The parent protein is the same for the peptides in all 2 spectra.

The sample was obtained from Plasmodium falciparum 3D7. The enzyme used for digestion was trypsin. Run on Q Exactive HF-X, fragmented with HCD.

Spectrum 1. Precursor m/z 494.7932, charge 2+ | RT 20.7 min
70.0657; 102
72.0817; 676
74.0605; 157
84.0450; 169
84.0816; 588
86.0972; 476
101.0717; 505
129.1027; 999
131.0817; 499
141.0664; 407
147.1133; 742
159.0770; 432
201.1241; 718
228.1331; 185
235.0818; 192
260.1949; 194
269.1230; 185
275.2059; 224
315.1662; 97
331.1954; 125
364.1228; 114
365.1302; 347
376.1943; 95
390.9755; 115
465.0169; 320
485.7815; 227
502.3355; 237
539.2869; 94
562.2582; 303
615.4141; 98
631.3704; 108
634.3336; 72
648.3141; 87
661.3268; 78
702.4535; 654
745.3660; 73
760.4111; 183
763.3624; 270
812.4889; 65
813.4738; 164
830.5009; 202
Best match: GTQSLNLKK, 0.99
Labelled peaks: 147.1133 -> y1; 275.2059 -> y2; 502.3355 -> y4; 615.4141 -> y5; 702.4535 -> y6; 830.5009 -> y7; 159.0770 -> b2; 129.1027 -> y1-18; 812.4889 -> y7-18; 813.4738 -> y7-17; 141.0664 -> b2-18; 269.1230 -> b3-18; 131.0817 -> a2; 485.7815 -> precursor-18^2; 315.1662 -> SLN internal; 74.0605 -> imm T; 84.0450 -> imm Q-17; 84.0816 -> imm K-17; 86.0972 -> imm L/I; 101.0717 -> imm Q

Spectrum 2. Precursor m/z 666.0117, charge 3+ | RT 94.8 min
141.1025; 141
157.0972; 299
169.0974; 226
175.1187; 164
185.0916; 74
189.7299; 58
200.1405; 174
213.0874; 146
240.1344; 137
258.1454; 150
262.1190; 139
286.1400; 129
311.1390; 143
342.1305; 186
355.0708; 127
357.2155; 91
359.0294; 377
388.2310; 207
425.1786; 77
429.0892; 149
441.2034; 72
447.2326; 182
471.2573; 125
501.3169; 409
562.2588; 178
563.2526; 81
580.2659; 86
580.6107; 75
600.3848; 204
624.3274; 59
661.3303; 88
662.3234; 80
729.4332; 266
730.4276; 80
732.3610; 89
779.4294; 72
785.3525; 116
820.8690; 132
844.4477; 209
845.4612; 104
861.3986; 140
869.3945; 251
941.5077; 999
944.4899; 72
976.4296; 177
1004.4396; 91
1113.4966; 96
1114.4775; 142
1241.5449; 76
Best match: LDGVFYFNVPDEVLVNR, 0.99
Labelled peaks: 175.1187 -> y1; 388.2310 -> y3; 501.3169 -> y4; 600.3848 -> y5; 729.4332 -> y6; 844.4477 -> y7; 941.5077 -> y8; 471.2573 -> y8^2; 286.1400 -> b3; 258.1454 -> a3; 342.1305 -> PDE internal

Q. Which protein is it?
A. Adenylate kinase 1 (AK1, Q8IJV6).

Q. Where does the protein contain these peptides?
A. GTQSLNLKK (42-50), LDGVFYFNVPDEVLVNR (135-151).

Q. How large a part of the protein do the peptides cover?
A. 11% coverage, from 26 of 242 residues.